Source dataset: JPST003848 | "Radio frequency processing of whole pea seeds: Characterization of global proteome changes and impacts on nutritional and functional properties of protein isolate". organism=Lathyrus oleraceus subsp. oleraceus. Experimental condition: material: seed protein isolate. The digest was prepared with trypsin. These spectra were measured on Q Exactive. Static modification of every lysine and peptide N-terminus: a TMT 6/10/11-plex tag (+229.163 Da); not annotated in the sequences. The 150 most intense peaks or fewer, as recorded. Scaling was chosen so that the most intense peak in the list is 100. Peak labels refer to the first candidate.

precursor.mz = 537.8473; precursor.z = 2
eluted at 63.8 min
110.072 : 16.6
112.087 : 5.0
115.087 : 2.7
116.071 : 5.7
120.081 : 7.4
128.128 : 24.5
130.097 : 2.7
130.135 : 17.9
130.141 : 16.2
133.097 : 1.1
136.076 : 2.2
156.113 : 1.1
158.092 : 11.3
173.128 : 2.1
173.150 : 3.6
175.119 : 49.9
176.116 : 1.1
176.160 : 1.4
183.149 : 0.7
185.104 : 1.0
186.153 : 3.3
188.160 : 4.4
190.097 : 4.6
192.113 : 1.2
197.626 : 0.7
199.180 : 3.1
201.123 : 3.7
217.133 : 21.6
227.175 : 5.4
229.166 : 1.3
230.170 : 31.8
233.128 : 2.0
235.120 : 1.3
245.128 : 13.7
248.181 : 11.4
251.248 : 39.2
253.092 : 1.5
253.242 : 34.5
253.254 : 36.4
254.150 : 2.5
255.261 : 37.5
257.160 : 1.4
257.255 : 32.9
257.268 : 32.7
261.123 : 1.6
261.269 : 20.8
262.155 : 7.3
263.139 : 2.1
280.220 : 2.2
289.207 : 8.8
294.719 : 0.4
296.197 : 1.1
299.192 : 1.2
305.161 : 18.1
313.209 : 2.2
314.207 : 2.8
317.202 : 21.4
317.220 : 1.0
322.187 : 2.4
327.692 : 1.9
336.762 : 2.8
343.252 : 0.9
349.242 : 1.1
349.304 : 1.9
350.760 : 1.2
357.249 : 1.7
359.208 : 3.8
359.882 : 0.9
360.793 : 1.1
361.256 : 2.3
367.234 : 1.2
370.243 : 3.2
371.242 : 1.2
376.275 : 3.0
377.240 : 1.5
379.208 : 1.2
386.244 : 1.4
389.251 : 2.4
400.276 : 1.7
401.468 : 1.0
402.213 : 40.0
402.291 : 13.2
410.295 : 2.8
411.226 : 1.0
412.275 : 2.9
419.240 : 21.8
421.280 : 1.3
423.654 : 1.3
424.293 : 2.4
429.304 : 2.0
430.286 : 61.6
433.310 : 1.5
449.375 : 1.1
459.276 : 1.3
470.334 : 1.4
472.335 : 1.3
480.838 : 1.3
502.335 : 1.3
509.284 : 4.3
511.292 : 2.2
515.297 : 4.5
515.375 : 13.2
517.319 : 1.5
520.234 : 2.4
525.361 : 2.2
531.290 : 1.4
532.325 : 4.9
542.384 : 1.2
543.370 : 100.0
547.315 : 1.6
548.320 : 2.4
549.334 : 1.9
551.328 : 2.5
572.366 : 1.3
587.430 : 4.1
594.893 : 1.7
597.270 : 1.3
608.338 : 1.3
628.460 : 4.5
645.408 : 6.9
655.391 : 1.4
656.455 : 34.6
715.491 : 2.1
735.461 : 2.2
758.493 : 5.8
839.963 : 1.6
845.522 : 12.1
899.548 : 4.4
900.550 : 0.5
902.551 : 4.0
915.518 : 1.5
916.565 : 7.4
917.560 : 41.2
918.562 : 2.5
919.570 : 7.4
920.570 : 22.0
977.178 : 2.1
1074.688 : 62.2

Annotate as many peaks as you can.
175.119 is y1+ +R | 322.187 is y2+ +F | 419.240 is y3+ +P | 532.325 is y4+ +I | 645.408 is y5+ +L | 758.493 is y6+ +L | 317.202 is b1+ +S | 430.286 is b2+ +L | 543.370 is b3+ +L | 656.455 is b4+ +I | 158.092 is y1-NH3+ | 305.161 is y2-NH3+ | 402.213 is y3-NH3+ | 515.297 is y4-NH3+ | 412.275 is b2-H2O+ | 525.361 is b3-H2O+ | 289.207 is a1+ | 402.291 is a2+ | 515.375 is a3+ | 628.460 is a4+ | 1074.688 is p+ | 199.180 is int. LL-CO | 217.133 is int. PF-CO | 227.175 is int. LL | 245.128 is int. PF | 112.087 is R-NH3 immonium | 120.081 is F immonium | 230.170 is cleaved tag | 128.128 is reporter | 130.135 is reporter | 130.141 is reporter

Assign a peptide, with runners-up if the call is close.
  SLLIPFR (0.99)